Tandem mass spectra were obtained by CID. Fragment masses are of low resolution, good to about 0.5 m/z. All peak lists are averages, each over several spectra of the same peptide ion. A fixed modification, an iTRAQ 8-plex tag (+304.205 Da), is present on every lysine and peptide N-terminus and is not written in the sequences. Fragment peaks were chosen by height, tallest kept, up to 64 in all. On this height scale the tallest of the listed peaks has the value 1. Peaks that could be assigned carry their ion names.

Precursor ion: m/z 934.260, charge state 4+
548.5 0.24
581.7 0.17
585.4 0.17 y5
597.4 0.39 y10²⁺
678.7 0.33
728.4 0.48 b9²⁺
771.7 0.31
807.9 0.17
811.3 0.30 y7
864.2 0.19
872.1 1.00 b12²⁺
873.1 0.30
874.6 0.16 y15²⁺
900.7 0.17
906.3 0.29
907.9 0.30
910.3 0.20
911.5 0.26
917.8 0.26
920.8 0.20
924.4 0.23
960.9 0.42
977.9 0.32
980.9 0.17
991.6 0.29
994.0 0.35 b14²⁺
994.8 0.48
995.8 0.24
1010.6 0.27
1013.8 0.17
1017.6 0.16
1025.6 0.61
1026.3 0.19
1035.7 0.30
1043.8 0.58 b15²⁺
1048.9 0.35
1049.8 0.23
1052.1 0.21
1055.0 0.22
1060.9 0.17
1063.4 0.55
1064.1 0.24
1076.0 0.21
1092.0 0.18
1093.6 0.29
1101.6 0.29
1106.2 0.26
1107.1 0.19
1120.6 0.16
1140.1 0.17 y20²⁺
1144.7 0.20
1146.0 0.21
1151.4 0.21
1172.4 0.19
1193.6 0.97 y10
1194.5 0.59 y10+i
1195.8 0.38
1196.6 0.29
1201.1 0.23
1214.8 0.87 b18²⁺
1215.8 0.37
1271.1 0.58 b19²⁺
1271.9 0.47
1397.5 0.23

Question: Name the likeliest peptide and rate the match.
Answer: KGGAFTGEVSAEMLVNLDIPWVILGHSER
Confidence in the match: 0.99
Lower-ranked matches: -

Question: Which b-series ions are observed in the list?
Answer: b9, b12, b14, b15, b18 and b19.